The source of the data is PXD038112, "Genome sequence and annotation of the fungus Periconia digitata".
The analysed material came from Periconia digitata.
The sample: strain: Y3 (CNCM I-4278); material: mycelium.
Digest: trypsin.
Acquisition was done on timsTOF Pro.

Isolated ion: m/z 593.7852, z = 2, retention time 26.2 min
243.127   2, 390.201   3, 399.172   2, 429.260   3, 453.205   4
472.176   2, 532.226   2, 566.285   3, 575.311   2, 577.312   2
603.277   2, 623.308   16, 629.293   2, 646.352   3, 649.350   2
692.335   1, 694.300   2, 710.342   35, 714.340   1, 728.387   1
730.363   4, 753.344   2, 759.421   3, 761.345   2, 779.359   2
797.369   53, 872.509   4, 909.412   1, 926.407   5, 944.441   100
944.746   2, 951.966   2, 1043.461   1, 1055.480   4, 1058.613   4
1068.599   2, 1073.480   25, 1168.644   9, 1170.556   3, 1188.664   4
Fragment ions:
453.205  y3 +YDR
566.285  y4 +L
623.308  y5 +G
710.342  y6 +S
797.369  y7 +S
944.441  y8 +F
1073.480  y9 +E
243.127  b2 +IE
390.201  b3 +F
692.335  y6-H2O
779.359  y7-H2O
1055.480  y9-H2O
603.277  b6-H2O
Match: IEFSSGLYDR (99%)
Mods: none
Calculated monoisotopic mass: 1185.5666 Da
Error: -9.1 ppm
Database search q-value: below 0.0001
Protein: Uncharacterized protein (PDIGIT_LOCUS6536, A0A9W4UC53)
Protein's organism: Periconia digitata
Measured neutral mass: 1185.556 Da
Residues whose order the peaks leave open: Y8-R10